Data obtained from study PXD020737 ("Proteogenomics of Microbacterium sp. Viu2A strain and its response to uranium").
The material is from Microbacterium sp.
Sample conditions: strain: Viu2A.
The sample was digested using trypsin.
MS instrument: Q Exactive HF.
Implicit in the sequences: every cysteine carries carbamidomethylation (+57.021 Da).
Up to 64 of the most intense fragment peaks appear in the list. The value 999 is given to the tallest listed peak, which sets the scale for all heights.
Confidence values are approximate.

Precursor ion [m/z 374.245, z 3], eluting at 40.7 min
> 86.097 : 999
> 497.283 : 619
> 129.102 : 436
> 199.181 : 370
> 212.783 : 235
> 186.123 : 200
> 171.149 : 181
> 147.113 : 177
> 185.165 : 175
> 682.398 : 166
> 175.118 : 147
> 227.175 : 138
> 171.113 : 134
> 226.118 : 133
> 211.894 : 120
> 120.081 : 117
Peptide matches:
1) LLVLGKPQPR 90%
Mods: none | Chemical formula: C52H93N15O12 | Calculated monoisotopic mass: 1119.7128 Da | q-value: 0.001 | Measured neutral mass: 1119.713 Da | Order not shown by the fragments: V3-L4, G5-K6, P7-P9
Assignments: 175.12 is y1 +R; 497.28 is y4 +PQP; 682.40 is y6 +GK; 227.18 is b2 +LL; 199.18 is a2; 171.11 is internal LG; 186.12 is internal GK; 226.12 is internal PQ; 86.10 is imm L/I